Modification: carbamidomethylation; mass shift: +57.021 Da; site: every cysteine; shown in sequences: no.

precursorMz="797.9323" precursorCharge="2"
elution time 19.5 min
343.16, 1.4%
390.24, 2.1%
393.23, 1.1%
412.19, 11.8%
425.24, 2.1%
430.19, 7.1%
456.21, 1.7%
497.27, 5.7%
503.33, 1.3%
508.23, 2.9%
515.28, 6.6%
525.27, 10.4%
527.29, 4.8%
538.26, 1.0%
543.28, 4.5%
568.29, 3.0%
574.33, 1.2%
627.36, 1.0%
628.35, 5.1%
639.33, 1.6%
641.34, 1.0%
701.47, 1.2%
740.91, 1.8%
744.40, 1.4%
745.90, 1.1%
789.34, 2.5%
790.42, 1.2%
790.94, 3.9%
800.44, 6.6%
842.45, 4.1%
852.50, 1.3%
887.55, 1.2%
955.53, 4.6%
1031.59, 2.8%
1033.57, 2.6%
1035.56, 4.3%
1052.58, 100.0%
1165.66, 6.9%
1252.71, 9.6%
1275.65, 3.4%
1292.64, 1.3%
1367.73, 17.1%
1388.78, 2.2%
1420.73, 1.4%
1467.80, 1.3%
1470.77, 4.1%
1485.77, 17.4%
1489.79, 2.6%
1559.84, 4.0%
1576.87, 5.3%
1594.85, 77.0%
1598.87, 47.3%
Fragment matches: y9 = 1052.58, parent = 1594.85, y12 = 1367.73, b4-H2O = 412.19, b5-H2O = 525.27, y11 = 1252.71, b4 = 430.19, y10 = 1165.66, a5 = 515.28, y5 = 628.35, y8 = 955.53, b5 = 543.28, y9-NH3 = 1035.56, y7 = 842.45, y3 = 390.24, internal PLVD = 425.24, y13²⁺ = 740.91, b13 = 1420.73, b3 = 343.16, b12 = 1292.64, b8 = 852.50, y10-H2O²⁺ = 574.33
Possible peptides: {"NLDSLPLVDTHSKR": "99%"}
Modified residues: none
Molecular formula: C68H115N21O23
Monoisotopic mass: 1593.8475 Da
Mass error: +1.6 ppm
Explained intensity: 67%
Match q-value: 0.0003
From protein: Vimentin (VIM, P08670)
Measured neutral mass: 1593.850 Da
Cleavage: one end was not made by the enzyme
Order taken from the database: T10-H11

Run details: Derived from Homo sapiens. The peptides result from digestion with trypsin. MS used: maXis.